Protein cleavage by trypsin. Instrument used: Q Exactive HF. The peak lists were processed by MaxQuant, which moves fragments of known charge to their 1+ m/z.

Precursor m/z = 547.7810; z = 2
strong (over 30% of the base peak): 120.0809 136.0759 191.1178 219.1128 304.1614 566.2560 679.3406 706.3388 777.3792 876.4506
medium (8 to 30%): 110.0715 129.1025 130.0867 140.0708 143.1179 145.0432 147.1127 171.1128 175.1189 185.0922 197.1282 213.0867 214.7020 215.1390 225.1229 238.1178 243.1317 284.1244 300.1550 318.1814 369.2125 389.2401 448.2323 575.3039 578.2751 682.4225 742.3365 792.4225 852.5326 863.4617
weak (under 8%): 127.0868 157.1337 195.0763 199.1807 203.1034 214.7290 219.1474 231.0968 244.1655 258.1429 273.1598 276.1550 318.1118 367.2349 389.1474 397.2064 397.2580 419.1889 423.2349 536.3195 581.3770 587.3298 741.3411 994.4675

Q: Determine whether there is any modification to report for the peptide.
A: No modifications to list.

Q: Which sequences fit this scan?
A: AFVAMGELEK (firm, 99%)

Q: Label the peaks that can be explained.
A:
| m/z | ion |
|---|---|
| 191.12 | a2 |
| 120.08 | immonium F |
| 219.11 | b2 |
| 777.38 | y7 |
| 876.45 | y8 |
| 706.34 | y6 |
| 215.14 | internal-EL-CO |
| 575.30 | y5 |
| 318.18 | b3 |
| 143.12 | internal-VA-CO |
| 129.10 | y1-H2O |
| 147.11 | y1 |
| 389.24 | y3 |
| 171.11 | internal-VA |
| 130.09 | y1-NH3 |
| 225.12 | internal-EL-H2O |
| 300.16 | internal-GEL |
| 243.13 | internal-EL |
| 258.14 | y2-H2O |
| 276.16 | y2 |
| 389.15 | internal-AMGE |
| 318.11 | internal-MGE |